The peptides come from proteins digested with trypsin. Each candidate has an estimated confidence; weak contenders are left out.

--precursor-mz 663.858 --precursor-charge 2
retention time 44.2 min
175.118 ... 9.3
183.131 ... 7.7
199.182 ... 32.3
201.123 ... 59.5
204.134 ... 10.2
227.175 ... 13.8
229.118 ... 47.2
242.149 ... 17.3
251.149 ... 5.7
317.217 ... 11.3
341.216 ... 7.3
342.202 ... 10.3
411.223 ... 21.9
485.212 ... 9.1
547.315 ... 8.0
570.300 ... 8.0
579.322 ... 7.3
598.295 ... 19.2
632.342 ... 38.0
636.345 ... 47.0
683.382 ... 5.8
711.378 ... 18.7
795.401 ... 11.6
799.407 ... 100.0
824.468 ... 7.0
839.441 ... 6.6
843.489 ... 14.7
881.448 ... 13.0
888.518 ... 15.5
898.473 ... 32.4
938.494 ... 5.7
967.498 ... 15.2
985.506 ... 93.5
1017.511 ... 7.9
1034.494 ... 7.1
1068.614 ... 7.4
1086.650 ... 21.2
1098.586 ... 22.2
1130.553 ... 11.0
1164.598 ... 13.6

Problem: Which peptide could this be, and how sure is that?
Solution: DLLSVYGYLQR [99%]

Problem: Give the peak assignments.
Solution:
mz,ion
799.407,y(6)
985.506,y(8)
201.123,a(2)
229.118,b(2)
636.345,y(5)
898.473,y(7)
199.182,LL-CO internal
1098.586,y(9)
411.223,b(4)-H2O
242.149,LQ internal
967.498,y(8)-H2O
227.175,LL internal
881.448,y(7)-NH3
342.202,b(3)
175.118,y(1)
579.322,y(4)

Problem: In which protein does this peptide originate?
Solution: Pentatricopeptide repeat-containing protein At1g15480, mitochondrial (At1g15480, Q9XI21), residues 371 to 381; number of other genes with the same peptide: 2.

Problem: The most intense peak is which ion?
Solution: m/z 799.407 is y(6): the last 6 residues (YGYLQR), charge 1+.

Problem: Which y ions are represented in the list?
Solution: y1, y4, y5, y6, y7, y8 and y9.